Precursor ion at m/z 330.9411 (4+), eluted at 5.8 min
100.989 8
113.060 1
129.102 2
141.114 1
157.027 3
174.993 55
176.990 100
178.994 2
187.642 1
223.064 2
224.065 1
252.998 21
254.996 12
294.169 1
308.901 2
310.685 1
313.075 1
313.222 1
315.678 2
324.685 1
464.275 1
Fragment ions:
  129.102 y1-18
  315.678 b6-18^2
  294.169 b2
  324.685 b6^2
  464.275 b4
  187.642 y3^2
Candidates, best first:
1) RHLGPSPSDVKK [strong]
Formula: C57H97N19O17
Calculated monoisotopic mass: 1319.7310 Da
Error: +3.3 ppm
Matched intensity: 4%
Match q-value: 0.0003
Protein: Glycine dehydrogenase (decarboxylating), mitochondrial (GCV2, P49095)
Protein positions: 70-81
Organism: Saccharomyces cerevisiae
Precursor neutral mass: 1319.735 Da

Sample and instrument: Sampled organism(s): Saccharomyces cerevisiae. Protein cleavage by trypsin. Peptide fragmentation: HCD.